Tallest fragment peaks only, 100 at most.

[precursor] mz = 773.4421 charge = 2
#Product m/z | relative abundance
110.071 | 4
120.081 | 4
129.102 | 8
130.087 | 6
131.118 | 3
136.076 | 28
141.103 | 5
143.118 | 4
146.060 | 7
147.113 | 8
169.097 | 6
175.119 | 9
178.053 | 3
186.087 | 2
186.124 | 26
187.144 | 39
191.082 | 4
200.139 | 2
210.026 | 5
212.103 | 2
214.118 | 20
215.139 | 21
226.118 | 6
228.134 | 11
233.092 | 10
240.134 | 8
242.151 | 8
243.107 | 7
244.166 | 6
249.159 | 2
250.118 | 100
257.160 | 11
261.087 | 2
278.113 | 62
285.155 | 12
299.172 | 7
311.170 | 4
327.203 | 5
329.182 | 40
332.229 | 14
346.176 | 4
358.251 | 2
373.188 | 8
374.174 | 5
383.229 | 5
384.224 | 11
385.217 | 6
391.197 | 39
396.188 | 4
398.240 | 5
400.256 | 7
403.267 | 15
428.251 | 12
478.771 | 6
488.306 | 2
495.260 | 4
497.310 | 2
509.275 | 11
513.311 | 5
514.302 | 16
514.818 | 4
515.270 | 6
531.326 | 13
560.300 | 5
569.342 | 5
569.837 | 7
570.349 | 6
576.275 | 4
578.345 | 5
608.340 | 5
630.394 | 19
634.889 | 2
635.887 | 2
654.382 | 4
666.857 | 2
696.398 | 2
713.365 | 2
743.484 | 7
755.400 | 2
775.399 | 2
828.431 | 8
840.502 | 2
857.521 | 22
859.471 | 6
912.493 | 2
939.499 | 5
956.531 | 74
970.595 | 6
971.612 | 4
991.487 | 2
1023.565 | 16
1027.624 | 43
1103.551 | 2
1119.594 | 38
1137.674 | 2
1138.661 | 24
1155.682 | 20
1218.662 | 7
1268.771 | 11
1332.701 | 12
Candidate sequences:
1. NYIQGINLVQAK[Carbamidomethyl]K (prob. 0.90)
Monoisotopic mass: 1544.8675 Da | Precursor mass error: +1.4 ppm | Share of listed intensity explained: 51% | Taxon: Homo sapiens | Order not fixed by the main ion series: N1-Y2
Explained peaks:
250.12  a2
278.11  b2
1027.62  y9
391.20  b3
136.08  immonium Y
1138.66  y10-NH3
857.52  y7
1155.68  y10
630.39  y5
514.30  y4-NH3
403.27  y3
332.23  y2
531.33  y4
285.16  int GIN
257.16  int AK[Carbamidomethyl]
1268.77  y11
228.13  int IN
147.11  y1
129.10  y1-H2O
242.15  int IQ
373.19  b3-H2O
743.48  y6
299.17  int IQG
569.84  y10-NH3++
970.60  y8
385.22  int QAK[Carbamidomethyl]
130.09  y1-NH3
398.24  int GINL
327.20  int NLV
513.31  y4-H2O
578.35  y10++
374.17  b3-NH3
576.28  b5
186.09  int QG
634.89  y11++
200.14  int IN-CO
840.50  y7-NH3
261.09  b2-NH3

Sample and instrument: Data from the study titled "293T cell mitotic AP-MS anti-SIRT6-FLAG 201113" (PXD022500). Sample from Homo sapiens. Sample details: strain: HEK293T; material: cells; treatment: paclitaxel (mitotic arrest); time: mitosis; medium: DMEM with 10% fetal bovine serum; extract: anti-FLAG immunoprecipitation, in-gel digest. The proteins had been digested by trypsin. These are HCD spectra acquired on Q Exactive HF.